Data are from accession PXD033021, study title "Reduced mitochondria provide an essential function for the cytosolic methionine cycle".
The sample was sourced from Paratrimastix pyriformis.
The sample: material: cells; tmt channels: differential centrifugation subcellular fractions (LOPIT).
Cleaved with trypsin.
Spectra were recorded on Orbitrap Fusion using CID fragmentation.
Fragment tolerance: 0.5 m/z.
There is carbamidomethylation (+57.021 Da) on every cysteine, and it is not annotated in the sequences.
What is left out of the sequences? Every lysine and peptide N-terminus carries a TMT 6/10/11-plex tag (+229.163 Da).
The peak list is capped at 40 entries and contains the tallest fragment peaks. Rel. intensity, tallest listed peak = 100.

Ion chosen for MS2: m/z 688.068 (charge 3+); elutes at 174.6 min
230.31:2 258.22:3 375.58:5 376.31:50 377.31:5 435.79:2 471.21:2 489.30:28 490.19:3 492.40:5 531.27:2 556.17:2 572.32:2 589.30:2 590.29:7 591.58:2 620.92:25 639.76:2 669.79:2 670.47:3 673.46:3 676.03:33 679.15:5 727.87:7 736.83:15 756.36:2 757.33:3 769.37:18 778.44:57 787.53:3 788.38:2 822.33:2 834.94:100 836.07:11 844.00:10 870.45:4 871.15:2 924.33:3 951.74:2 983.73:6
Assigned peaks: 834.94 b13-H2O++; 778.44 b12-H2O++; 376.31 y1+; 489.30 y2+; 620.92 b9++; 736.83 b11++; 590.29 y3+; 727.87 b11-H2O++; 983.73 b7+; 492.40 b7++; 377.31 y1+ isotope; 870.45 b6+; 490.19 y2+ isotope; 787.53 b12++; 673.46 y4-H2O+; 757.33 b5+; 822.33 y5+
Peptide: EVVEALIQEMTTLK - almost certain
PTMs: only the fixed ones
Calculated monoisotopic mass: 2061.1797 Da
Explained intensity: 73%
Bonds covered: 7 of 13
Order taken from the database: E1-A5, Q8-E9, M10-T11